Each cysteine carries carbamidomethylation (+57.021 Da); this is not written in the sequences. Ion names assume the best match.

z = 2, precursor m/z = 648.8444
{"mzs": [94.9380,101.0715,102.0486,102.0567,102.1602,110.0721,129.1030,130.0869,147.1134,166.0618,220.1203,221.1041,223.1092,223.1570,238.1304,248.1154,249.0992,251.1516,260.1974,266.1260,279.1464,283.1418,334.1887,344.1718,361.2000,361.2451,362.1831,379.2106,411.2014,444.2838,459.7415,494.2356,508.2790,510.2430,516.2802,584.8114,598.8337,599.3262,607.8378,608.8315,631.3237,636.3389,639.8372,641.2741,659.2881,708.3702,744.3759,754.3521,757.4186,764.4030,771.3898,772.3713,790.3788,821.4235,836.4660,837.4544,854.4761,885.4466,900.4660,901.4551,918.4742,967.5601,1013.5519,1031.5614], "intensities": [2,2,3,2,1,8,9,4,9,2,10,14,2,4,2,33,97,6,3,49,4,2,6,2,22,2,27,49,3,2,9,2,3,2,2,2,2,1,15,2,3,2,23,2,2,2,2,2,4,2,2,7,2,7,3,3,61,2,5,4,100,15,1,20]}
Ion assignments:
147.1134,y1+
260.1974,y2+
361.2451,y3+
508.2790,y4+
636.3389,y5+
764.4030,y6+
821.4235,y7+
918.4742,y8+
459.7415,y8++
1031.5614,y9+
516.2802,y9++
584.8114,y10++
266.1260,b2+
379.2106,b3+
129.1030,y1-H2O+
130.0869,y1-NH3+
444.2838,y4-CH4SO+
757.4186,y7-CH4SO+
854.4761,y8-CH4SO+
900.4660,y8-H2O+
901.4551,y8-NH3+
967.5601,y9-CH4SO+
1013.5519,y9-H2O+
248.1154,b2-H2O+
249.0992,b2-NH3+
361.2000,b3-H2O+
362.1831,b3-NH3+
771.3898,b7-H2O+
772.3713,b7-NH3+
510.2430,b9-H2O++
101.0715,a1+
238.1304,a2+
639.8372,precursor-H2O++
223.1570,int HL-CO
251.1516,int HL
283.1418,int PGQ
411.2014,int PGQQ
659.2881,int PGQQM(+15.99)T
110.0721,Imm-H
Putative peptide: QHLPGQQM(+15.99)TLK, probability 0.99
Mods: oxidation on M8; Explained intensity: 87%; Species: Equus caballus

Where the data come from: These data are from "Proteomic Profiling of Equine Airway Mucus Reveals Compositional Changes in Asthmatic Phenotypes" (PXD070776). Taxon: Equus caballus. Enzyme used for proteolysis: trypsin. Instrument and fragmentation method: Q Exactive HF, HCD.